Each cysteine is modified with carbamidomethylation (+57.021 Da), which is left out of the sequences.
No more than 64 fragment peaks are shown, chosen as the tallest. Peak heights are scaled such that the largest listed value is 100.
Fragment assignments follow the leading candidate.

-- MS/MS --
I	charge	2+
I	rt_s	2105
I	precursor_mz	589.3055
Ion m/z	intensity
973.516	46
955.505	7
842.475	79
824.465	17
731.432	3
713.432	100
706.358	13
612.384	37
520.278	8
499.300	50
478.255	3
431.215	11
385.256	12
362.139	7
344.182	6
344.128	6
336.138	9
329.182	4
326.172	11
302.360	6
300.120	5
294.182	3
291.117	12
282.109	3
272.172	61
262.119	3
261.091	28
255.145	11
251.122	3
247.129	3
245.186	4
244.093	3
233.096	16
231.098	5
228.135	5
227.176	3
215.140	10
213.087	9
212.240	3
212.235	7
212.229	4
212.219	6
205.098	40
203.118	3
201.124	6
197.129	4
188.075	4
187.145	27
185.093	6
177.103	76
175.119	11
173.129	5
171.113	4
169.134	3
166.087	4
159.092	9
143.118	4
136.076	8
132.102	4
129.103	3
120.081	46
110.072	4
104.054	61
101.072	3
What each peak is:
  175.119 y1
  272.172 y2
  385.256 y3
  499.300 y4
  612.384 y5
  713.432 y6
  842.475 y7
  973.516 y8
  205.098 b2
  336.138 b3
  255.145 y2-NH3
  824.465 y7-H2O
  955.505 y8-H2O
  478.255 y8-H2O++
  177.103 a2
  187.145 int TI-CO
  197.129 int TI-H2O
  213.087 int ET-H2O
  215.140 int TI
  228.135 int IN
  231.098 int ET
  233.096 int ME-CO
  261.091 int ME
  326.172 int ETI-H2O
  329.182 int TIN
  344.128 int MET-H2O
  344.182 int ETI
  362.139 int MET
  104.054 imm M
  120.081 imm F
Plausible peptides:
#1 GFMETINIPR, firm
Precursor mass error: +0.3 ppm
Bonds covered: 8 of 9
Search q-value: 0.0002
Protein's organism: Legionella pneumophila
Residues the ladder does not order: G1-F2

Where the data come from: The material is from Legionella pneumophila. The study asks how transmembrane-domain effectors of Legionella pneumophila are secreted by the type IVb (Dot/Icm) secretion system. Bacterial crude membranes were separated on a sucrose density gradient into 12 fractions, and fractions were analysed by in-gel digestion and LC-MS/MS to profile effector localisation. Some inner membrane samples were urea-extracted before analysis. Sucrose gradient membrane fractionation into 12 fractions, optional 8 M urea extraction, SDS-PAGE, in-gel trypsin/chymotrypsin digestion; Easy-nLC 1200 reversed phase 57 or 87 min gradient, Q Exactive HF data-dependent HCD. Protease for the digest: trypsin. The fragmentation method was HCD.